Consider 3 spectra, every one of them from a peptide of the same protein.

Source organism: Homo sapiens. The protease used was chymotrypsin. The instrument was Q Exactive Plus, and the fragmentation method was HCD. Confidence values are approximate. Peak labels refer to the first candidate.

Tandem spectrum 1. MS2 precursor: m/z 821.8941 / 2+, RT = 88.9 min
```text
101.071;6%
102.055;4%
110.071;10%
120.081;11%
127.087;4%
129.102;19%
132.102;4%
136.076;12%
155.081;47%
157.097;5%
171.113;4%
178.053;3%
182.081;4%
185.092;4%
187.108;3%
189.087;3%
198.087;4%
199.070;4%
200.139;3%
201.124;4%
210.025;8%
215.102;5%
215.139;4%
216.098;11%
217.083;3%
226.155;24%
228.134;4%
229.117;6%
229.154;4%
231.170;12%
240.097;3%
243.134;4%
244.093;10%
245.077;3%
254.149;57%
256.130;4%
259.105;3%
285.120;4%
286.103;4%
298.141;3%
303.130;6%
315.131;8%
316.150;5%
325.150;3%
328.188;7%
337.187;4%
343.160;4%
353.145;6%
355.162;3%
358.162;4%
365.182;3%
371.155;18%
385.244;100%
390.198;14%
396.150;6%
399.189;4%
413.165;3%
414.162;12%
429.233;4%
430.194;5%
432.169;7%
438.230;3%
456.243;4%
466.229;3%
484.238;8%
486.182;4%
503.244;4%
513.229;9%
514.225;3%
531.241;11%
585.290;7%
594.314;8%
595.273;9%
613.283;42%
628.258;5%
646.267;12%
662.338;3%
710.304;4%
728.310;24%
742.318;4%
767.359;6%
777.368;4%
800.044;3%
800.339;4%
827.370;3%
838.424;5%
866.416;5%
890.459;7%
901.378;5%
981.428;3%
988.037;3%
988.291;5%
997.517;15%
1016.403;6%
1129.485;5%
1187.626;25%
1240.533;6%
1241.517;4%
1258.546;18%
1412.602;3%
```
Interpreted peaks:
101.071,immonium Q
102.055,a(1)
132.102,y(1)
189.087,a(2)
199.070,b(2)-18
217.083,b(2)
231.170,y(2)
254.149,int(PGV)
256.130,int(PGT)
285.120,int(SSQ-18)
286.103,b(3)-18
303.130,int(SSQ)
343.160,int(QVD)
358.162,int(DLE)
371.155,int(DPGT)
385.244,y(4)
414.162,b(4)-18
430.194,int(SQVD)
432.169,b(4)
484.238,int(PGTDL)
503.244,a(5)
513.229,b(5)-18
531.241,b(5)
613.283,int(PGTDLE)
628.258,b(6)-18
646.267,b(6)
800.339,b(8)
901.378,b(9)
997.517,y(10)
1016.403,b(10)
1129.485,b(11)
1240.533,b(12)-18
1241.517,b(12)-17
1258.546,b(12)
1412.602,b(14)
Suggested sequence: ESSQVDPGTDLEPGVL
Probability correct: 99%

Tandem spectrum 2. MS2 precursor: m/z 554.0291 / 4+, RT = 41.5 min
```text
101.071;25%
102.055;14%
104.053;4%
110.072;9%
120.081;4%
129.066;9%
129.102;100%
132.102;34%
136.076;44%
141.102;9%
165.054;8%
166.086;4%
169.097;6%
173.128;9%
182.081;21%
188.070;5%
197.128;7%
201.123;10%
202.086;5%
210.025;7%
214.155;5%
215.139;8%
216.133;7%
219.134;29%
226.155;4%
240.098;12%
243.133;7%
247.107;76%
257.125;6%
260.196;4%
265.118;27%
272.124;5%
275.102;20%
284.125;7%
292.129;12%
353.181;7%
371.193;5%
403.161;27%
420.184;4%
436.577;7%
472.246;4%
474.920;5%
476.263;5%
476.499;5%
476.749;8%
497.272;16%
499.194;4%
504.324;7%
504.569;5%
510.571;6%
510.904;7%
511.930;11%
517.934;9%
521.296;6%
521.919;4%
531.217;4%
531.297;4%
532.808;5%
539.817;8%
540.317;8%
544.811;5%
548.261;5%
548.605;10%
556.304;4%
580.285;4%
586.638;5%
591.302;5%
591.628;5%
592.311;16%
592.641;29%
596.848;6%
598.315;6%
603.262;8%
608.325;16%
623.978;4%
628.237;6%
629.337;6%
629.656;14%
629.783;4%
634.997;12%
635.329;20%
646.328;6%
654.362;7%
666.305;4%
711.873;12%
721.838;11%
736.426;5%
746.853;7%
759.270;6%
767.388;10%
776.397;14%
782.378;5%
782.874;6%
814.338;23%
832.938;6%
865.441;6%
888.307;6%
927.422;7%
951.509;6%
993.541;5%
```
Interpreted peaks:
101.071,immonium Q
102.055,a(1)
132.102,y(1)
136.076,immonium Y
260.196,y(2)
265.118,a(2)
275.102,b(2)-18
353.181,int(QLE-18)
371.193,int(QLE)
403.161,b(3)-18
420.184,int(YQQ)
436.577,y(12)^3
474.920,y(13)^3
476.263,y(9)^2
517.934,y(14)^3
521.296,y(5)
531.217,b(4)-18
591.302,y(6)-17
596.848,y(11)^2
598.315,y(16)^3
608.325,y(6)
654.362,y(12)^2
666.305,b(11)-18^2
711.873,y(13)^2
736.426,y(7)
767.388,y(14)-18^2
776.397,y(14)^2
832.938,y(15)^2
951.509,y(9)
Suggested sequence: EYQQLEDDKLSQKSSSSKL
Probability correct: 99%

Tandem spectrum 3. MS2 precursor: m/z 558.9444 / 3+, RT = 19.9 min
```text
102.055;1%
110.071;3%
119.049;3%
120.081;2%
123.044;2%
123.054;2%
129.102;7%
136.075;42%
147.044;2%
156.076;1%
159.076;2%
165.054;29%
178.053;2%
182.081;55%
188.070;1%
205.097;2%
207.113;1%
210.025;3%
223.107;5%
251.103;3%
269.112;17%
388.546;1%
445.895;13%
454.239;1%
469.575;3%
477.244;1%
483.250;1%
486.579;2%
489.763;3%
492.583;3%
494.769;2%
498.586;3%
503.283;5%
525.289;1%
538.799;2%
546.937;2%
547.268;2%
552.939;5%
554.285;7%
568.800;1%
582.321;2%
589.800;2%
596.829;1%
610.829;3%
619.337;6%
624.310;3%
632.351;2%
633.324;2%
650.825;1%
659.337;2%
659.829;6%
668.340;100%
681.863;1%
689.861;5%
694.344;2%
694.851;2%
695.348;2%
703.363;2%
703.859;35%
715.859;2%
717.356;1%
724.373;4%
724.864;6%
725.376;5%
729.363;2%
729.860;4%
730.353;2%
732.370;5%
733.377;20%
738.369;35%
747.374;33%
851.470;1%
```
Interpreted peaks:
102.055,immonium E
110.071,immonium H
136.075,immonium Y
159.076,int(AS)
182.081,y(1)
251.103,y(2)-18
269.112,y(2)
494.769,b(8)-17^2
503.283,b(8)^2
538.799,b(9)^2
552.939,precursor-18^3
582.321,b(10)^2
610.829,b(11)^2
650.825,y(12)-17^2
659.337,y(12)^2
659.829,b(12)-17^2
668.340,b(12)^2
694.851,b(13)-18^2
695.348,b(13)-17^2
703.859,b(13)^2
738.369,b(14)-18^2
747.374,b(14)^2
851.470,b(7)-17
Suggested sequence: VEERRVVHASGDASY
Probability correct: 99%

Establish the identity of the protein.
Band 4.1-like protein 3 (EPB41L3, Q9Y2J2).

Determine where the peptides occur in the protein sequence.
EYQQLEDDKLSQKSSSSKL (78-96), VEERRVVHASGDASY (858-872), ESSQVDPGTDLEPGVL (988-1003).

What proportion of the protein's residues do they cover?
They cover 50 of 1087 residues (5%).